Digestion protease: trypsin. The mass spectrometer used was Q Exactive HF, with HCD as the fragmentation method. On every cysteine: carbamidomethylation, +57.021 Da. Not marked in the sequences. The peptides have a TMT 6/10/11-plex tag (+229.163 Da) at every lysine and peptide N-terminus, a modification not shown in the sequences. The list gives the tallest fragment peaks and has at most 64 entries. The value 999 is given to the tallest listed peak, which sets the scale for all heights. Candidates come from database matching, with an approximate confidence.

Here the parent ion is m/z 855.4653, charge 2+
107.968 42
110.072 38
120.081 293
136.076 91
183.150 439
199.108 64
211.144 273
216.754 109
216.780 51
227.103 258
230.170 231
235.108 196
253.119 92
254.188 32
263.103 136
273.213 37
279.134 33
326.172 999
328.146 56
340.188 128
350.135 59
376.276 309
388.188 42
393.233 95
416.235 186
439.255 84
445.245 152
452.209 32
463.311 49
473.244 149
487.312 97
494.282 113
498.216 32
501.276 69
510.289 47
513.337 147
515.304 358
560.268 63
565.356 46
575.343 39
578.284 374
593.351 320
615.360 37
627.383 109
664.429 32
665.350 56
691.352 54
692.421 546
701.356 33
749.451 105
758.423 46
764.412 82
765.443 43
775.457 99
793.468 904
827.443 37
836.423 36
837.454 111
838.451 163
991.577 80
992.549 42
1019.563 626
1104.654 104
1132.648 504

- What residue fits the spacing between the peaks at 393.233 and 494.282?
  The gap comes to 101.049. The residue that fits is threonine (T), residue mass 101.048.

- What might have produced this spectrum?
  YTVVTPELPIDFS 99%

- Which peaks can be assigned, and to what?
  120.081 [Imm-F], 136.076 [Imm-Y], 183.150 [internal LP-CO], 199.108 [internal TP], 211.144 [internal LP], 227.103 [internal PE], 230.170 [intact tag], 235.108 [y2-H2O], 253.119 [y2], 263.103 [internal DF], 326.172 [internal PID], 340.188 [internal PEL], 350.135 [y3-H2O], 393.233 [b1], 439.255 [internal LPID], 473.244 [internal PIDF], 494.282 [b2], 560.268 [y5-H2O], 565.356 [a3], 575.343 [b3-H2O], 578.284 [y5], 593.351 [b3], 664.429 [a4], 665.350 [internal PELPID], 692.421 [b4], 775.457 [b5-H2O], 793.468 [b5], 1019.563 [b7], 1104.654 [a8], 1132.648 [b8]

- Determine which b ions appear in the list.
  b1, b2, b3, b4, b5, b7 and b8.